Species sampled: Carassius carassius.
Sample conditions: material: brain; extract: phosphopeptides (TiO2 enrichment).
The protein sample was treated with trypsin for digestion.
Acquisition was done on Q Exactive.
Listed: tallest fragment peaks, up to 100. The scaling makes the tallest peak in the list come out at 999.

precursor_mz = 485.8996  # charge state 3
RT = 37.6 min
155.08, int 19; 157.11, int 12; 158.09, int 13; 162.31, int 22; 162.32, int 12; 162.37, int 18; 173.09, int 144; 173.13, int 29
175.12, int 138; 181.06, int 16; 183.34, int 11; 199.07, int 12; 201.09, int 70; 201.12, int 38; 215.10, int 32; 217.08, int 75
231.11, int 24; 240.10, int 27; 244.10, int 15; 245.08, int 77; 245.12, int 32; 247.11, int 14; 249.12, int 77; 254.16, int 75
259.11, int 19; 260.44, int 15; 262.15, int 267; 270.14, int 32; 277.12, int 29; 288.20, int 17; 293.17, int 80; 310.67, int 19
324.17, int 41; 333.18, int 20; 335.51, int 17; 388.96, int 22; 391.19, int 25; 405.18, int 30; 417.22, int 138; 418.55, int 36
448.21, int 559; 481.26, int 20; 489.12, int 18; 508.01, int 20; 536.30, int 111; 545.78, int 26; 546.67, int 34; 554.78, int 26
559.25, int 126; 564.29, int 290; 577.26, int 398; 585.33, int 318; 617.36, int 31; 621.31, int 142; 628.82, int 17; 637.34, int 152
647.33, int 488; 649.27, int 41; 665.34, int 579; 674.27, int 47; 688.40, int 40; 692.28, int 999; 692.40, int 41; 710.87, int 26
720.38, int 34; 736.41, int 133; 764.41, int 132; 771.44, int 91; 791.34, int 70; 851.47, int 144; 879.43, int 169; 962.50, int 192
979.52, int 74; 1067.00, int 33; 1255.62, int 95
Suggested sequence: RPYFTVDEGESR
Estimated confidence: almost certain
Modified residues: none | Calculated mass: 1454.6790 Da | Matched intensity: 69% | Bonds covered: 10 of 11 | Observed mass: 1454.677 Da | Residues whose order the peaks leave open: R1-P2
Marked peaks: y1 = 175.12, y2 = 262.15, y3 = 391.19, y4 = 448.21, y5 = 577.26, y6 = 692.28, b2 = 254.16, b3 = 417.22, b4 = 564.29, b5 = 665.34, b5++ = 333.18, b6 = 764.41, b7 = 879.43, y1-H2O = 157.11, y1-NH3 = 158.09, y2-NH3 = 245.12, y5-H2O = 559.25, y6-H2O = 674.27, b5-H2O = 647.33, b5-H2O++ = 324.17, a4 = 536.30, a6 = 736.41, internal-TV-CO = 173.13, internal-ES-H2O = 199.07, internal-TV = 201.12, internal-VD = 215.10, internal-ES = 217.08, internal-FT-H2O = 231.11, internal-DE = 245.08, internal-FT = 249.12